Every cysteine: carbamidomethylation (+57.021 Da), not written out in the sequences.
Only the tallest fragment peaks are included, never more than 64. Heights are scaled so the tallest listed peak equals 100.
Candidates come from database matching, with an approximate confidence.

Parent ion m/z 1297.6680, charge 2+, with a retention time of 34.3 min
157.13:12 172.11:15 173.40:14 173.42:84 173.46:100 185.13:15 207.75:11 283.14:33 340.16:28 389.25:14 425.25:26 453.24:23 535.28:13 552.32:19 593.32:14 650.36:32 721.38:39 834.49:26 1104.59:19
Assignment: AITPGQGIVFYNNDGNVIAGGFIEK, fairly high
Mods: none
From protein: tRNA-specific 2-thiouridylase MnmA 1 (mnmA1, Q8R5X3)
Position in protein: 338-362
What each peak is: y5 (593.32); y6 (650.36); y7 (721.38); y8 (834.49); y11 (1104.59); b2 (185.13); a2 (157.13); int PGQGI (453.24)

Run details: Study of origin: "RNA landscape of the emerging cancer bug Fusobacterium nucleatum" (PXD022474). The sample was prepared from Fusobacterium nucleatum subsp. nucleatum ATCC 23726. Recorded for this sample: strain: ATCC 23726. Proteins were subjected to digestion with trypsin. The instrument was Orbitrap Fusion, and the fragmentation method was HCD.